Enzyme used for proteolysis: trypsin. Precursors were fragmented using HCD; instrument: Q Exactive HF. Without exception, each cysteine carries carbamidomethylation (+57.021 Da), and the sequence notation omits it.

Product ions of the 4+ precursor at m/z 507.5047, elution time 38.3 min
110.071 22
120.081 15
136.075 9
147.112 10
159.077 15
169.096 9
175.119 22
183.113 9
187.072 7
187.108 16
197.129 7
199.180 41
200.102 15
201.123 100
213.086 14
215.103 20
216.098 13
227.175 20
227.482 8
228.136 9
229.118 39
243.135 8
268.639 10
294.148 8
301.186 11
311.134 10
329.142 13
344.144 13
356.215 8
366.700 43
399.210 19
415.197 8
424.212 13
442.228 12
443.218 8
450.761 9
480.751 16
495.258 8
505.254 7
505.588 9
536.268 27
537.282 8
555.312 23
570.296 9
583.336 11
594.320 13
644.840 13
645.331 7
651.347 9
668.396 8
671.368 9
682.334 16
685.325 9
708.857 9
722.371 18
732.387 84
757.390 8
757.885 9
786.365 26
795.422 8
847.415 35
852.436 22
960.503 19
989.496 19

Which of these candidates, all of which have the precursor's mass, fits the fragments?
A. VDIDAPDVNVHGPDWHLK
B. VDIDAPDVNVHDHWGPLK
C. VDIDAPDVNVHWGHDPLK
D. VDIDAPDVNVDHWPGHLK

It's A: VDIDAPDVNVHGPDWHLK.

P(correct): 99%
Peak labels: 147.112 (y1+), 583.336 (y4+), 795.422 (y6+), 852.436 (y7+), 989.496 (y8+), 495.258 (y8++), 651.347 (y11++), 708.857 (y12++), 757.390 (y13++), 505.254 (y13+++), 215.103 (b2+), 443.218 (b4+), 536.268 (y9-NH3++), 187.108 (a2+), 110.071 (Imm-H), 505.588 (y13+++ isotope), 757.885 (y13++ isotope)